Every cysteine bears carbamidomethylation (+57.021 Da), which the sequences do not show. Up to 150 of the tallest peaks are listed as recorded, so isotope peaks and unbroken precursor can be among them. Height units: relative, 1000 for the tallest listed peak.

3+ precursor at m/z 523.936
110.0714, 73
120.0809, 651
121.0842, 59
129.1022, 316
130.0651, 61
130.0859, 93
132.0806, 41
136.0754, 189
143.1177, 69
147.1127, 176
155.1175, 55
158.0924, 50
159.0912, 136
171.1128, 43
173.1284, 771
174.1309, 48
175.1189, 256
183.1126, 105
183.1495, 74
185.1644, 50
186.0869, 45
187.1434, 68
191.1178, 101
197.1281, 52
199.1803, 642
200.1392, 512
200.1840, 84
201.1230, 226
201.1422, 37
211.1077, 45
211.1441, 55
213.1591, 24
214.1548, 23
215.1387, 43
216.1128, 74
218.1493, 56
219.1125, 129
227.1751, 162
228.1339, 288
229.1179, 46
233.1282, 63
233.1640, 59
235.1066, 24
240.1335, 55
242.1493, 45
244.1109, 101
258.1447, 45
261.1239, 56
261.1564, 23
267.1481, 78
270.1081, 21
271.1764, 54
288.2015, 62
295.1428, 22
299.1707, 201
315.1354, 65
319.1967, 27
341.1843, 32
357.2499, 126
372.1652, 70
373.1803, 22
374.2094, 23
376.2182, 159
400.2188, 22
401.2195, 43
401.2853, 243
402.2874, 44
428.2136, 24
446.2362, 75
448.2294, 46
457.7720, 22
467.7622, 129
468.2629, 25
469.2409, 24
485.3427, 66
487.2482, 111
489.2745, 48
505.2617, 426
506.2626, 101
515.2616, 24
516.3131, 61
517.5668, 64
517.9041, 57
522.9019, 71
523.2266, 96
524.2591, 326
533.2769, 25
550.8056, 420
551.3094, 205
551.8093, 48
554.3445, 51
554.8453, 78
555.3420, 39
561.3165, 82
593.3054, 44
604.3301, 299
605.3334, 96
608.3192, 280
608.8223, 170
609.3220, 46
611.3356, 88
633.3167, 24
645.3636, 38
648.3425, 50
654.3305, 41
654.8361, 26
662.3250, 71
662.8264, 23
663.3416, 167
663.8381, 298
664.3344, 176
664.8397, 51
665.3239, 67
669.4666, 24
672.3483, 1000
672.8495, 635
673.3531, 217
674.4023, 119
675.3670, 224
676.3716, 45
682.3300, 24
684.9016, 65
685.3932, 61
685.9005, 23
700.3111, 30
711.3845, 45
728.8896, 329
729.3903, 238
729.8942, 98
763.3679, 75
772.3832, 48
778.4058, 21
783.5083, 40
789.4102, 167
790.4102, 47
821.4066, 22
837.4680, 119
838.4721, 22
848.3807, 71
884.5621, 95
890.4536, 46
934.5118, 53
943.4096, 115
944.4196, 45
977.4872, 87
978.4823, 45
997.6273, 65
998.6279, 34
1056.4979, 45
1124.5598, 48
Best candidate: NLAFFSTNAVEGTAK
Chance of being right: 99%
Formula: C70H108N18O23
Intensity explained: 29%
Bonds covered: 13 of 14
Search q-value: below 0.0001
What each peak is: 120.0809 -> imm(F); 121.0842 -> imm(F) isotope; 129.1022 -> y1-H2O; 130.0859 -> y1-NH3; 147.1127 -> y1; 200.1392 -> a2; 201.1230 -> y2-NH3; 201.1422 -> a2 isotope; 211.1077 -> b2-NH3; 218.1493 -> y2; 228.1339 -> b2; 271.1764 -> a3; 299.1707 -> b3; 319.1967 -> y3; 376.2182 -> y4; 446.2362 -> b4; 487.2482 -> y5-H2O; 505.2617 -> y5; 506.2626 -> y5 isotope; 593.3054 -> b5; 604.3301 -> y6; 605.3334 -> y6 isotope; 662.3250 -> b6-H2O; 675.3670 -> y7; 676.3716 -> y7 isotope; 763.3679 -> b7-H2O; 772.3832 -> y8-NH3; 789.4102 -> y8; 790.4102 -> y8 isotope; 890.4536 -> y9; 977.4872 -> y10; 978.4823 -> y10 isotope; 1124.5598 -> y11

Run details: Sample source (organism): Nasonia vitripennis. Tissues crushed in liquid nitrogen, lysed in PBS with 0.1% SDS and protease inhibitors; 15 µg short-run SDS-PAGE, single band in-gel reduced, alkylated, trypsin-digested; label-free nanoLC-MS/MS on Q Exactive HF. enzyme=trypsin. Instrument for these spectra: Q Exactive HF.